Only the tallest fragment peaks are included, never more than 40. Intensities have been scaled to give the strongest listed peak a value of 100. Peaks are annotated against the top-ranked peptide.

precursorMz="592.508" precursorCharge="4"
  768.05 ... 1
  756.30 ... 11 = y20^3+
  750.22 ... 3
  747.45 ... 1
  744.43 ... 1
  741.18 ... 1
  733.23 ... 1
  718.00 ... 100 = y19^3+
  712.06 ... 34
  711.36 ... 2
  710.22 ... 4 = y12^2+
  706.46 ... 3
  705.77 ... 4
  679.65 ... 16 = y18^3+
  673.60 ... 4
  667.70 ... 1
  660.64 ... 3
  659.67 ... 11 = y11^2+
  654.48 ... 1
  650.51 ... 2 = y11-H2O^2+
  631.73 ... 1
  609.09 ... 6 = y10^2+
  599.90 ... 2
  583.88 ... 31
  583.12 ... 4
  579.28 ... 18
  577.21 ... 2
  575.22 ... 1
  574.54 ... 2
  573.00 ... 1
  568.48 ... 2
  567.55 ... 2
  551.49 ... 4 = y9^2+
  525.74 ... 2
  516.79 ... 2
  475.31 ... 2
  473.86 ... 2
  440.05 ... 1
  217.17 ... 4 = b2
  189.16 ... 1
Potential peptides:
1. TDDGSKDDDTTDNTHTNIHHK: almost certain, 99%
Elemental formula: C93H143N31O42 | Theoretical neutral mass: 2366.0007 Da | Explained intensity: 54% | Bonds covered: 7 of 20 | Order not fixed by the main ion series: G4-D9, N13-K21

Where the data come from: Species listed for the study: Bathymodiolus thermophilus and Bathymodiolus azoricus. Experimental condition: material: gill tissue. Digested with trypsin. Fragments were measured at unit resolution, so match them within 0.5 m/z.